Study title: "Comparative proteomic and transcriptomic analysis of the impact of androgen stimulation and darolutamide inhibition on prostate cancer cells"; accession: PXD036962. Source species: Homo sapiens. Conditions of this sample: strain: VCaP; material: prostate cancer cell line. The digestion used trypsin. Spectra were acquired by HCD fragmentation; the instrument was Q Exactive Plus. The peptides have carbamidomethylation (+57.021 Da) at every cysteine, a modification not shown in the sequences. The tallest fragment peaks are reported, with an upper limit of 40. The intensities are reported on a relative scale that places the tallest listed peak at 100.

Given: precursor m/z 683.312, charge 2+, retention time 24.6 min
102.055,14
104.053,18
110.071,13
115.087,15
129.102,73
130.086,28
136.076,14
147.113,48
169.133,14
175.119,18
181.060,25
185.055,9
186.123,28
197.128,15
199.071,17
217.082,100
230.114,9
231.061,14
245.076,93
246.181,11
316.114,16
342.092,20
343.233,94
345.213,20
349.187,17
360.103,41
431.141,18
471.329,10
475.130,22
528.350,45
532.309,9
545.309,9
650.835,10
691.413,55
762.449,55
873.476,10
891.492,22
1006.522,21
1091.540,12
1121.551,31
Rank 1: DEDDEAYGKPVK
Assignment confidence: 99%
Competing matches: nothing close
Molecular formula: C58H88N14O24 | Monoisotopic mass: 1364.6096 Da | Bonds covered: 10 of 11 | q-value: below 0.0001 | Protein match: Choline transporter-like protein 4 (SLC44A4, Q53GD3) | Observed mass: 1364.609 Da | Stretches of unproven order: D1-E2
Peak identities: 147.113: y1, 246.181: y2, 343.233: y3, 471.329: y4, 528.350: y5, 691.413: y6, 762.449: y7, 891.492: y8, 1006.522: y9, 1121.551: y10, 245.076: b2, 360.103: b3, 475.130: b4, 129.102: y1-H2O, 130.086: y1-NH3, 873.476: y8-H2O, 342.092: b3-H2O, 217.082: a2, 169.133: int. PV-CO, 186.123: int. GK, 197.128: int. PV, 231.061: int. DD, 316.114: int. DEA, 349.187: int. YGK, 431.141: int. DDEA, 102.055: imm(E), 136.076: imm(Y)